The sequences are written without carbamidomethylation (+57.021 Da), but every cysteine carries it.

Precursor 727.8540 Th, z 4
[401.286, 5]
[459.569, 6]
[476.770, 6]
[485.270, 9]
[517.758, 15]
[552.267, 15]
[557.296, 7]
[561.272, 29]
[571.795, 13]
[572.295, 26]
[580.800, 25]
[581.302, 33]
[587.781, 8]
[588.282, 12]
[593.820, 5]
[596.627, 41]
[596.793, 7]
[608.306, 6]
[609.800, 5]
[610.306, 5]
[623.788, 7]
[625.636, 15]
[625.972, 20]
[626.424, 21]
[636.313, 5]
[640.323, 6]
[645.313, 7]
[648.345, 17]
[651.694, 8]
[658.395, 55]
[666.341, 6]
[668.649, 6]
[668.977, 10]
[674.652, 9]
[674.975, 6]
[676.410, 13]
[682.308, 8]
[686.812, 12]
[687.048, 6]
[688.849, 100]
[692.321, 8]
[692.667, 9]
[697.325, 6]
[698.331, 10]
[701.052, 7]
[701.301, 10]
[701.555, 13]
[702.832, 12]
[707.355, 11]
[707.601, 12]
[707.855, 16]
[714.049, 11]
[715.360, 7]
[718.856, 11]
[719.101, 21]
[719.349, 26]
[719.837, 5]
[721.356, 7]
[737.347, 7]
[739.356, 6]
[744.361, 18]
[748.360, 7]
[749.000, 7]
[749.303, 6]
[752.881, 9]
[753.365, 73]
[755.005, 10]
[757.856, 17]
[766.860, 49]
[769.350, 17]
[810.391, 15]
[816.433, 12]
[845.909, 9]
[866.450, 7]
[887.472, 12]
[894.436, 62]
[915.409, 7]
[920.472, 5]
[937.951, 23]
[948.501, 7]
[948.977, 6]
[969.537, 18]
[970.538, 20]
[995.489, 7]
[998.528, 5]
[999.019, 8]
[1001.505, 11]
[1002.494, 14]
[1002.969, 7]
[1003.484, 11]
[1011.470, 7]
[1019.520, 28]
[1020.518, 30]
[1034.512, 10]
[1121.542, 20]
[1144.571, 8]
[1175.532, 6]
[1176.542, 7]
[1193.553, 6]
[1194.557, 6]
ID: RSFLGSPAAM[Oxidation]SPADQPPSTQPLAEGSHR
Match confidence: 85%
Other candidates: anything else (confidence 15%)
Calculated monoisotopic mass: 2907.3934 Da
Precursor mass error: -2.2 ppm
Explained intensity: 42%
Cleavages seen: 11 of 27
Order taken from the database: R1-S6, P7-A8, P17-Q20, P21-R28
Fragment assignments: 688.849 y13 2+; 894.436 y17 2+; 766.860 b15 2+; 596.627 y17 3+; 561.272 b11 2+; 937.951 y18 2+; 625.972 y18 3+ isotope; 1121.542 b11; 744.361 y14-NH3 2+; 757.856 b15-H2O 2+; 648.345 b6; 625.636 y18 3+; 552.267 b11-H2O 2+; 517.758 b10 2+; 810.391 y15 2+; 702.832 b14 2+; 887.472 b9; 816.433 b8; 698.331 y20 3+; 1034.512 b10; 845.909 y16 2+; 674.652 y19 3+; 752.881 y14 2+; 1011.470 y19 2+; 866.450 y8; 645.313 b13 2+; 1194.557 y24-NH3 2+; 640.323 y12 2+; 459.569 y13 3+; 608.306 int(PPSTQP); 636.313 b13-H2O 2+; 610.306 b12 2+ isotope; 609.800 b12 2+

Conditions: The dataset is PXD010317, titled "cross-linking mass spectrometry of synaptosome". The sample was taken from Mus musculus. Peptides were produced with trypsin as the protease. Tandem mass spectra were obtained on LTQ Orbitrap Elite by means of CID fragmentation.